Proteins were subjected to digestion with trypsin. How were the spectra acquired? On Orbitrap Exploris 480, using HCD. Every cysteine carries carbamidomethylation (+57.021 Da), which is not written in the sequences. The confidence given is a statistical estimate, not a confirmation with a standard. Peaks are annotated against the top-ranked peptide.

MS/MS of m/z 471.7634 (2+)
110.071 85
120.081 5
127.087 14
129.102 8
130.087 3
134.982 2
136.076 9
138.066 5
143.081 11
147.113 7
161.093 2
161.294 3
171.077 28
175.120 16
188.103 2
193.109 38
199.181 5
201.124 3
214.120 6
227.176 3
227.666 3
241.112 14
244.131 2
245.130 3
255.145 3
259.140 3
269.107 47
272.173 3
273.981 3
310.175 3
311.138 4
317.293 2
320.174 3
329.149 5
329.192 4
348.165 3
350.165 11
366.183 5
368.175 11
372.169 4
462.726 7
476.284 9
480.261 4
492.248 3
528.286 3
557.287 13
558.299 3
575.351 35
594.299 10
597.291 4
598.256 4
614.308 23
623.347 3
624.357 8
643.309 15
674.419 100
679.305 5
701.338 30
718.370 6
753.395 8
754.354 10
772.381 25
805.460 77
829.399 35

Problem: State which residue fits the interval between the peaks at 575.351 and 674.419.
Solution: The interval measures 99.068 and matches valine (V), residue mass 99.068.

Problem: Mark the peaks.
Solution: 175.120 = y1 +R; 476.284 = y4 +TVT; 575.351 = y5 +V; 674.419 = y6 +V; 805.460 = y7 +M; 269.107 = b2 +HM; 368.175 = b3 +V; 259.140 = y2-NH3; 350.165 = b3-H2O; 241.112 = a2; 201.124 = int VT; 110.071 = immonium H

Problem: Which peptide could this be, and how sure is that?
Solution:
* HMVVTVTR (0.99)

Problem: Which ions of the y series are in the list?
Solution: y1, y4, y5, y6 and y7.